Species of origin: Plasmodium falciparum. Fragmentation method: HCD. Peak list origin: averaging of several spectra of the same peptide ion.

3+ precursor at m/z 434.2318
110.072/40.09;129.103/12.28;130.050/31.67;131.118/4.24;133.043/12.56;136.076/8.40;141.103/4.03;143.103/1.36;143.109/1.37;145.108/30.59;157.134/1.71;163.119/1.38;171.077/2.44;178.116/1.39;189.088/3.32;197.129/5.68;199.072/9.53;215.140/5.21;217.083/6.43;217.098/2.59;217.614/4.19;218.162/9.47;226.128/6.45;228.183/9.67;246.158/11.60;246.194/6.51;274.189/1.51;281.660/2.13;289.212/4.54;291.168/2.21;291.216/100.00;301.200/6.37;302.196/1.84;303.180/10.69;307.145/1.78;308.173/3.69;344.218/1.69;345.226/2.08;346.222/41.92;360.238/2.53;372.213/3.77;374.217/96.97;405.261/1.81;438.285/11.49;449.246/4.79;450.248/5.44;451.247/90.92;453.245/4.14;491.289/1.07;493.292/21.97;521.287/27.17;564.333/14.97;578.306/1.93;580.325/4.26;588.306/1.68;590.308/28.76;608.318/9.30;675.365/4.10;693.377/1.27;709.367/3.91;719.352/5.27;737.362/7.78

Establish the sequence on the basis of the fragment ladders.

The precursor, m/z 434.2318 with charge state 3+, has neutral mass 1299.674 Da.

The y ions, taken from the C-terminus, build up from water plus a proton (19.018):
y1 291.216: +272.198 = K(+144.10)
y? 451.247: +160.031 = tentatively C + G, order unknown
y? 564.333: +113.086 = L/I
y? 693.377: +129.044 = E
Step from the final y ion to the whole peptide (MH+): 607.30 = unidentified residues

Stepping through the b ions from the N-terminus, beginning from a proton (1.007):
b1 246.158: +245.151 = T with the terminal +144.10
b2 303.180: +57.022 = G
b3 374.217: +71.037 = A
b4 521.287: +147.070 = F
b5 608.318: +87.031 = S
b6 737.362: +129.044 = E
Last b -> MH+ - H2O (whole peptide): 545.31 = unidentified residues

The steps fix (itraq4)-TGAFSEL{160.031}K(itraq4), where a mass stands for residues that they leave open. Read L as L or I.

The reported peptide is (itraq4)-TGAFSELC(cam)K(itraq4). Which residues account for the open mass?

160.031 = C(cam) (calculated 160.031)
Total: 1299.674 Da calculated, 1299.674 Da from the precursor.

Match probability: 99%
Assignments: y1 +K(itraq4) 291.216; y2 +C(cam) 451.247; y2++ 226.128; y3 +L 564.333; y4 +E 693.377; b1 +(itraq4)-T 246.158; b2 +G 303.180; b3 +A 374.217; b4 +F 521.287; b5 +S 608.318; b6 +E 737.362; y1-NH3 274.189; y2-NH3++ 217.614; y4-H2O 675.365; b5-H2O 590.308; b6-H2O 719.352; a1 218.162; a3 346.222; a4 493.292; a5 580.325; a6 709.367; int. SE-CO 189.088; int. SE-H2O 199.072; int. SE 217.083; imm. C(cam) 133.043; tag ion 145.108